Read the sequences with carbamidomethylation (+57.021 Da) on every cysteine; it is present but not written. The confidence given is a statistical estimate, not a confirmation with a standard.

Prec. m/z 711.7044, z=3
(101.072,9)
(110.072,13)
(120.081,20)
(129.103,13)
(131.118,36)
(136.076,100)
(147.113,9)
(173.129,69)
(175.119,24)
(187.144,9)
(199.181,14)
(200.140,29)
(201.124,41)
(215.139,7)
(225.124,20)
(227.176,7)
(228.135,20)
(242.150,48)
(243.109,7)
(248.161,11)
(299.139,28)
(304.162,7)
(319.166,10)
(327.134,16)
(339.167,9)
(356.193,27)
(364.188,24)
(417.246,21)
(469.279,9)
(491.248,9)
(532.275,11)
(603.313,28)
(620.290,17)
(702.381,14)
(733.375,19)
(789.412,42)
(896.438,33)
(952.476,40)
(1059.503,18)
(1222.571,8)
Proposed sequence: LQNIIDNQK[GG]YSVADIER [0.99]
Calculated mass: 2132.0862 Da; Share of listed intensity explained: 54%; Bond coverage: 11 of 16; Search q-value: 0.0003; Source protein: Kinetochore protein NDC80 homolog (NDC80, O14777); Position in protein: 352-368; Taxon: Homo sapiens; Precursor neutral mass: 2132.091 Da
Explained peaks:
mz,ion
101.072,Q immonium
136.076,Y immonium
175.119,y(1)
199.181,internal II-CO
200.140,internal NI-CO
225.124,b(2)-NH3
227.176,internal II
228.135,internal NI
242.150,b(2)
243.109,internal QN
304.162,y(2)
339.167,b(3)-NH3
356.193,b(3)
417.246,y(3)
469.279,b(4)
532.275,y(4)
603.313,y(5)
702.381,y(6)
789.412,y(7)
952.476,y(8)

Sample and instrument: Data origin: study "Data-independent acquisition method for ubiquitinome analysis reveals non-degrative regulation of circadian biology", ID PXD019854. The sample material stems from Homo sapiens. Recorded for this sample: strain: U2OS; material: cells; treatment: MG132 (proteasome inhibitor); dose: 10 µM; time: 4 h; medium: DMEM with 10% fetal bovine serum; extract: diGly (K-ε-GG) antibody enrichment; fraction: pool P2. Protease for the digest: trypsin. Recorded with HCD fragmentation (instrument: Q Exactive).